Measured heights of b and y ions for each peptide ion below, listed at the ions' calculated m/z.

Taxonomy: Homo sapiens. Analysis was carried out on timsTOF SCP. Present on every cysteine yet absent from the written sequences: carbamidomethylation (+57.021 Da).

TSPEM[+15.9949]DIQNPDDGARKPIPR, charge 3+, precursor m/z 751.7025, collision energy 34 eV
• 419.275 / 7 y7 2+
• 611.339 / 100 y11 2+
• 677.245 / 27 b6
• 732.389 / 53 y13 2+
• 788.931 / 55 y14 2+
• 846.445 / 65 y15 2+
• 918.387 / 98 b8

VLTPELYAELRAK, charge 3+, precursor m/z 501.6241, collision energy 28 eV
• 308.692 / 100 y5 2+
• 314.207 / 40 b3
• 374.251 / 39 y3
• 482.285 / 45 y8 2+
• 487.335 / 60 y4
• 540.303 / 41 b5
• 546.806 / 58 y9 2+
• 595.332 / 97 y10 2+
• 616.378 / 79 y5
• 645.856 / 94 y11 2+
• 687.415 / 47 y6
• 702.398 / 53 y12 2+
• 850.478 / 39 y7
• 963.562 / 42 y8
• 1092.605 / 26 y9

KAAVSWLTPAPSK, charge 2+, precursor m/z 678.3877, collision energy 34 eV
• 331.198 / 74 y3
• 370.245 / 76 b4
• 402.235 / 76 y4
• 457.277 / 79 b5
• 499.287 / 96 y5
• 600.335 / 15 y6
• 643.356 / 58 b6
• 713.419 / 100 y7
• 756.440 / 38 b7
• 899.499 / 85 y8
• 986.531 / 68 y9
• 1025.578 / 48 b10
• 1156.636 / 68 y11
• 1227.673 / 7 y12